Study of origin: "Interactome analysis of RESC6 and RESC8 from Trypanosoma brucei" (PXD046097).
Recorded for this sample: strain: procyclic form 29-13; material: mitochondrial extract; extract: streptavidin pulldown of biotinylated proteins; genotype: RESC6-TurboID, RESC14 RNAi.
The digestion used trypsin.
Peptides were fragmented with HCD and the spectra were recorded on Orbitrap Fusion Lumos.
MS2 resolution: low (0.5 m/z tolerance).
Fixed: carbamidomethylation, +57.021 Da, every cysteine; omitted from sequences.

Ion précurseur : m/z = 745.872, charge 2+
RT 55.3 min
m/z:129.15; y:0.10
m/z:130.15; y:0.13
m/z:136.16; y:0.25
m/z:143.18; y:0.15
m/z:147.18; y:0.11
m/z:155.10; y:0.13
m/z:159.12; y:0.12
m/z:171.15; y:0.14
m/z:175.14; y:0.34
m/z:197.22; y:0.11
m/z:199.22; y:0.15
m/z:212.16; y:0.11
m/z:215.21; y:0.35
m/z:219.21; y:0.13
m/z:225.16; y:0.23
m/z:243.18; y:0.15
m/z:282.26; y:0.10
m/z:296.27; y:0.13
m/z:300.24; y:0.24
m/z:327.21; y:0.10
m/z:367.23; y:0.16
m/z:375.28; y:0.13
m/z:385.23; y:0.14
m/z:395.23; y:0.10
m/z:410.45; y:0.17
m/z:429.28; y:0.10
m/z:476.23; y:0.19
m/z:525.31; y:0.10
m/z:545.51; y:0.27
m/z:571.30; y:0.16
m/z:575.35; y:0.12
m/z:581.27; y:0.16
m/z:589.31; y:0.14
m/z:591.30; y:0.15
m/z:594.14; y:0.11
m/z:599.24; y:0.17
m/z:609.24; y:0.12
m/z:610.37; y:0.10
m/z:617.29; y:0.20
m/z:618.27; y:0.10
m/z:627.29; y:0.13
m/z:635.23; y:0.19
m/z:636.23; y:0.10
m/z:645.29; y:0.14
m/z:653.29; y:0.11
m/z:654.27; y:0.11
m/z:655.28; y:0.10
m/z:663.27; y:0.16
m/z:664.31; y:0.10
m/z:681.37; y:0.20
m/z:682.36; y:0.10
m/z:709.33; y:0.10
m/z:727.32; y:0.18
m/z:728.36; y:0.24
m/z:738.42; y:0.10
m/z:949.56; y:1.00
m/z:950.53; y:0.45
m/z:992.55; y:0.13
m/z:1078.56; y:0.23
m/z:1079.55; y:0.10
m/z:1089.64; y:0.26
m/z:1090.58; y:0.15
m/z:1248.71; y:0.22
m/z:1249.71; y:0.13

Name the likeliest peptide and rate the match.
ELGLEPNYVWDR
Match confidence: secure

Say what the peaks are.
{"Imm-Y": 136.16, "Imm-W": 159.12, "y1": 175.14, "a2": 215.21, "b2-18": 225.16, "b2": 243.18, "b3-18": 282.26, "b3": 300.24, "a4": 385.23, "b4-18": 395.23, "y3": 476.23, "y4": 575.35, "y11^2+": 681.37, "y5": 738.42, "y7": 949.56, "y7 isotope": 950.53, "y8": 1078.56, "y8 isotope": 1079.55, "y10": 1248.71, "y10 isotope": 1249.71}

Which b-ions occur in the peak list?
b2 and b3.

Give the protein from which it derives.
Uncharacterized protein (Tb10.70.7650, Q38CI0), residues 187 to 198.

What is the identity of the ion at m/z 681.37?
The m/z 681.37 peak is y11^2+, meaning the last 11 residues (LGLEPNYVWDR), charge 2+.

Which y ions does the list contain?
y1, y3, y4, y5, y7, y8, y10 and y11.